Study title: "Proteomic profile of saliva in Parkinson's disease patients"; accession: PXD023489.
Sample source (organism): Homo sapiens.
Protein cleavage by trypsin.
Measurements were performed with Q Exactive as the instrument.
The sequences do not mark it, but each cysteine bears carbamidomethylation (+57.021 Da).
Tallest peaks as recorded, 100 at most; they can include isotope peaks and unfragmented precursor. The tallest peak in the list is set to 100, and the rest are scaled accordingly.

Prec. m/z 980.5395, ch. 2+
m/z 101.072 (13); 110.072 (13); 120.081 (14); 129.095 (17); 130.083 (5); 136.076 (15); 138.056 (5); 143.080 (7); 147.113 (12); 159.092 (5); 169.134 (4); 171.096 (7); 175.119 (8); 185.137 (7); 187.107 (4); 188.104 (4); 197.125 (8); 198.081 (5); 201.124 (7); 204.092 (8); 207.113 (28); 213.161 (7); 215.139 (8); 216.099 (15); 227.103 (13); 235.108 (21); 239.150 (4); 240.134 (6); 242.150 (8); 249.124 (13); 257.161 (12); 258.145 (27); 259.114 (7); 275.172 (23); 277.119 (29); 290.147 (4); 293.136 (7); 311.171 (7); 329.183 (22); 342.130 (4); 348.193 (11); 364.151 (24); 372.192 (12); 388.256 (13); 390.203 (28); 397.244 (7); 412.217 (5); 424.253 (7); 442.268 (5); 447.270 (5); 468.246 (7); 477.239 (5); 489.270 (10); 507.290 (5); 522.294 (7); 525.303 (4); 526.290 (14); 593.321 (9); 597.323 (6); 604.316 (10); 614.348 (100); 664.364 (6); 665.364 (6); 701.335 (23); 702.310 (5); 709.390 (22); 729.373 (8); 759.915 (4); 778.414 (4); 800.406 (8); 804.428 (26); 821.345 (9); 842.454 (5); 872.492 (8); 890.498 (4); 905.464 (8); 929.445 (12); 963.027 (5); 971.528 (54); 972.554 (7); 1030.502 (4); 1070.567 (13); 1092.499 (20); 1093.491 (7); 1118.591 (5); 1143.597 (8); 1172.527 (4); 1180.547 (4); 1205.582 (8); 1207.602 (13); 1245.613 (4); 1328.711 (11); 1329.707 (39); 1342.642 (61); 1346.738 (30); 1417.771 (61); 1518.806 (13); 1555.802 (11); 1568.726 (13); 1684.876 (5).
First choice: QSLLTPLHVEIDPEIQK
P(correct): 99%
Close rivals: none in contention
Molecular formula: C88H146N22O28
Calculated monoisotopic mass: 1959.0677 Da
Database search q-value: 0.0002
Measured neutral mass: 1959.064 Da
Cleavage: one end was not made by the enzyme
Order not shown by the fragments: Q1-S2, P6-L7, V9-E10, P13-E14
Peaks accounted for:
614.348: y5
1417.771: y12
971.528: parent-18^2
1329.707: b12-17
1346.738: b12
258.145: y2-17
275.172: y2
329.183: b3
709.390: y12^2
216.099: b2
526.290: b5-17
388.256: y3
227.103: int(PE)
110.072: imm(H)
1070.567: y9
101.072: a1
1518.806: y13
257.161: y2-18
147.113: y1
1555.802: b14-17
1328.711: b12-18
604.316: y10^2
872.492: b8-18
242.150: int(IQ)
729.373: y6
215.139: int(LT)
468.246: int(PEIQ)
201.124: int(SL)
424.253: b4-18
311.171: b3-18
972.554: b9-17
597.323: y5-17
447.270: int(PLHV)
442.268: b4
842.454: y7
525.303: b5-18
890.498: b8
778.414: b14-17^2
342.130: int(DPE)
188.104: a2
759.915: y13^2